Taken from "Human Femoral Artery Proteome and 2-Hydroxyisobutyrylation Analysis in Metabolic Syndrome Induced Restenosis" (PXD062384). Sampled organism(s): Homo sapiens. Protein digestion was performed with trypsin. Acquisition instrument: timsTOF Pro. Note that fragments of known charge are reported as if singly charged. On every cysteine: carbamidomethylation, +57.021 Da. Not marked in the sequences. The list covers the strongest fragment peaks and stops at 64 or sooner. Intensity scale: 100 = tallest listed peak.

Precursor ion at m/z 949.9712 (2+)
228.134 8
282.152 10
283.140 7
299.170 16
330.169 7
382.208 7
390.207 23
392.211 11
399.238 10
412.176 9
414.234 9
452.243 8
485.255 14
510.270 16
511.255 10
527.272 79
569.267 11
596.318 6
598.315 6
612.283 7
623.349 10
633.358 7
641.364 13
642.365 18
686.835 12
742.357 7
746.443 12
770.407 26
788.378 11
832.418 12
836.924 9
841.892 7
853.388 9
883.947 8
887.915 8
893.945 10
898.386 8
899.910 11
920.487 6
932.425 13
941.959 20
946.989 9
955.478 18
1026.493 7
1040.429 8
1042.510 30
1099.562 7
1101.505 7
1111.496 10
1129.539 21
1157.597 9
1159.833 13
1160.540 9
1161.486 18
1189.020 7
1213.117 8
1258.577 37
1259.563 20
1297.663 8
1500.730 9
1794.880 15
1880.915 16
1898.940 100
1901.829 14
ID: NIATQLESSWELHTNR - high
Modified residues: none | Theoretical neutral mass: 1897.9282 Da | Cleavages seen: 8 of 15 | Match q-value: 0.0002 | Protein: E3 ubiquitin-protein ligase HECTD1 (HECTD1, Q9ULT8) | Position in protein: 861-876 | Organism: Homo sapiens | Order taken from the database: N1-I2, T4-L6, W10-L12, T14-R16
Identified fragments:
228.134 8 b(2)
282.152 10 unassigned
283.140 7 unassigned
299.170 16 b(3)
330.169 7 int(LES)
382.208 7 b(4)-H2O
390.207 23 y(3)
392.211 11 unassigned
399.238 10 unassigned
412.176 9 unassigned
414.234 9 int(IATQ)
452.243 8 unassigned
485.255 14 unassigned
510.270 16 b(5)-H2O
511.255 10 b(5)-NH3
527.272 79 y(4)
569.267 11 unassigned
596.318 6 unassigned
598.315 6 unassigned
612.283 7 unassigned
623.349 10 b(6)-H2O
633.358 7 unassigned
641.364 13 b(6)
642.365 18 unassigned
686.835 12 unassigned
742.357 7 unassigned
746.443 12 unassigned
770.407 26 b(7)
788.378 11 unassigned
832.418 12 unassigned
836.924 9 unassigned
841.892 7 unassigned
853.388 9 unassigned
883.947 8 y(15)-H2O++
887.915 8 unassigned
893.945 10 unassigned
898.386 8 unassigned
899.910 11 unassigned
920.487 6 unassigned
932.425 13 unassigned
941.959 20 unassigned
946.989 9 unassigned
955.478 18 y(7)
1026.493 7 unassigned
1040.429 8 unassigned
1042.510 30 y(8)
1099.562 7 unassigned
1101.505 7 unassigned
1111.496 10 unassigned
1129.539 21 y(9)
1157.597 9 unassigned
1159.833 13 unassigned
1160.540 9 unassigned
1161.486 18 unassigned
1189.020 7 unassigned
1213.117 8 unassigned
1258.577 37 y(10)
1259.563 20 unassigned
1297.663 8 unassigned
1500.730 9 unassigned
1794.880 15 unassigned
1880.915 16 unassigned
1898.940 100 precursor
1901.829 14 unassigned